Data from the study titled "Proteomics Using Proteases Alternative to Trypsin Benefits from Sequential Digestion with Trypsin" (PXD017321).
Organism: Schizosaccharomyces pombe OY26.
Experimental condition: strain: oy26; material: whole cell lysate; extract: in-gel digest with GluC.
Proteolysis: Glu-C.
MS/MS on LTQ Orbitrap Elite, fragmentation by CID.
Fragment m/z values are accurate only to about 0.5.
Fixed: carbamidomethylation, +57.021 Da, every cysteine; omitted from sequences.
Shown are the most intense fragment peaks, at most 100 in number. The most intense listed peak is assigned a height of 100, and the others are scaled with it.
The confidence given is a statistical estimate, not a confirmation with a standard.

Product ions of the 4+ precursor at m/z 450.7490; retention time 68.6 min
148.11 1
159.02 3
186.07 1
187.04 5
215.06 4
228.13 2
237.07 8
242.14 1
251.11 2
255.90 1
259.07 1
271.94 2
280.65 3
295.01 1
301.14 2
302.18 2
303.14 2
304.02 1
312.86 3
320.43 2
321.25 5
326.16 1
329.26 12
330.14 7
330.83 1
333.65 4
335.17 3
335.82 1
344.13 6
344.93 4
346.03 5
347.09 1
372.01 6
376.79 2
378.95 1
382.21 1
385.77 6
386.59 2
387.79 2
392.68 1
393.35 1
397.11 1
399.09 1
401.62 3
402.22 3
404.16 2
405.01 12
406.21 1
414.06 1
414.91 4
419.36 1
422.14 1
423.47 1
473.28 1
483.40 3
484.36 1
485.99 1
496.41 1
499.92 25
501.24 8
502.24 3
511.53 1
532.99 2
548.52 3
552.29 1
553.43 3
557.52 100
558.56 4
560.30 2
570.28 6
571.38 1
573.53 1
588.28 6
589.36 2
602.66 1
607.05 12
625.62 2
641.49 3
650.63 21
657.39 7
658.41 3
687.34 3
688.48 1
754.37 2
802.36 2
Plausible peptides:
1. GKDTVSVDVELPGVKKE (99%)
Formula: C78H134N20O28
Calculated mass: 1798.9676 Da
Intensity explained: 59%
Protein: Heat shock protein 16 (hsp16, O14368)
Location: 44-60
Observed mass: 1798.967 Da
Stretches of unproven order: G1-D3, V9-L11, P12-E17
Labelled peaks: 301.14 b3+; 329.26 y6++; 402.22 b4+; 405.01 y11+++; 499.92 y9++; 501.24 b5+; 502.24 b5+ M+1; 557.52 y10++; 570.28 b6-H2O+; 571.38 b6-H2O+ M+1; 588.28 b6+; 589.36 b6+ M+1; 607.05 y11++; 650.63 y12++; 657.39 y6+; 658.41 y6+ M+1; 687.34 b7+; 688.48 b7+ M+1